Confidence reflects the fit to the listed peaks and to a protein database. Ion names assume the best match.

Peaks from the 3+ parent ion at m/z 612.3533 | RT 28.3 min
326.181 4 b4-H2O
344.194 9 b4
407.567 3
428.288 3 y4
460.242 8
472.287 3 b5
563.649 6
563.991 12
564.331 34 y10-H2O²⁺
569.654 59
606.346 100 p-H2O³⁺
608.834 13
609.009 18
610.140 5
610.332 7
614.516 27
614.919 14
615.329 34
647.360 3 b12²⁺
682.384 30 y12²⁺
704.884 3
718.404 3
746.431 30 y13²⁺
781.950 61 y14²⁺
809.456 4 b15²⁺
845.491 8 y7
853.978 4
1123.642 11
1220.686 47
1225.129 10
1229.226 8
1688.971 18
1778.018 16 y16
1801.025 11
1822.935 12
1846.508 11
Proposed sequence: GSKAKFAGRSFRNPLAK
Conf.: confident
Mods: none
Chemical formula: C82H135N27O21
Calculated monoisotopic mass: 1834.0326 Da
Mass error: +3.0 ppm
Cleavages seen: 8 of 16
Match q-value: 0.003
Measured neutral mass: 1834.038 Da
Residues whose order the peaks leave open: S2-K3, F6-S10, F11-R12, P14-L15, A16-K17

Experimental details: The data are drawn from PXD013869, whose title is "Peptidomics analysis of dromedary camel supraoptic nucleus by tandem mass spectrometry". Sampled organism(s): Camelus dromedarius. Supraoptic nucleus extracted in aqueous 2,5-dihydroxybenzoic acid; extracts pooled by season, fractionated on C18 HPLC (HFBA) every 2 min; selected fractions analysed by nano-LC (PepMap C18, formic acid/acetonitrile) MS/MS on Bruker Impact HD with CaptiveSpray. Sample conditions: run type: fraction series; material: supraoptic nucleus; setting: winter; extract: aqueous 2,5-dihydroxybenzoic acid extract, C18 HPLC fraction. The spectra come from peptides that were not subjected to protease digestion. The peptides were measured on impact HD.